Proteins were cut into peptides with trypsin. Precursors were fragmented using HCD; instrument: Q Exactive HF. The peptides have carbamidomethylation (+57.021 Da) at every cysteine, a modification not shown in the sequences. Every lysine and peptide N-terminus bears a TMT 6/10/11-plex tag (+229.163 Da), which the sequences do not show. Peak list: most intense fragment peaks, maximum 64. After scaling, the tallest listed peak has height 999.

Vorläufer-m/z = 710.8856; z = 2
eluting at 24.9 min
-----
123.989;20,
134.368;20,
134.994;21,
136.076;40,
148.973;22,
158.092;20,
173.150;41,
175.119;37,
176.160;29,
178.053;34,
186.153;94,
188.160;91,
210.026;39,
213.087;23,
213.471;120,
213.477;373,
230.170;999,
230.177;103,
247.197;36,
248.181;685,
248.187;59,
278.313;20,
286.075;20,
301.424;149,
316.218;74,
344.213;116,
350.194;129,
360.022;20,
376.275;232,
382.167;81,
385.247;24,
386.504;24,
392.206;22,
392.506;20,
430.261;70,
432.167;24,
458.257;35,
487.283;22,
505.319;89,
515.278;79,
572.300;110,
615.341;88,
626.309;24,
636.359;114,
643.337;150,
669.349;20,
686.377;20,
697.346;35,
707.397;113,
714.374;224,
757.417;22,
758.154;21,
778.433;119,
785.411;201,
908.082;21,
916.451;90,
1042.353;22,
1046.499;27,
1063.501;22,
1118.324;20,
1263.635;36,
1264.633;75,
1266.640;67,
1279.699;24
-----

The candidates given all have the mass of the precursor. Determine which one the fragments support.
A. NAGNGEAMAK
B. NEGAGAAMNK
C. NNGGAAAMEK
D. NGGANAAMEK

C: NNGGAAAMEK. A count of matched b and y ions gives 4 for A, 2 for B, 13 for C and 11 for D.

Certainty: 99%
Ions assigned: 230.170 intact tag | 316.218 a1 | 344.213 b1 | 376.275 y1 | 430.261 a2 | 458.257 b2 | 487.283 a3 | 505.319 y2 | 515.278 b3 | 572.300 b4 | 615.341 a5 | 626.309 b5-NH3 | 636.359 y3 | 643.337 b5 | 686.377 a6 | 697.346 b6-NH3 | 707.397 y4 | 714.374 b6 | 757.417 a7 | 778.433 y5 | 785.411 b7 | 916.451 b8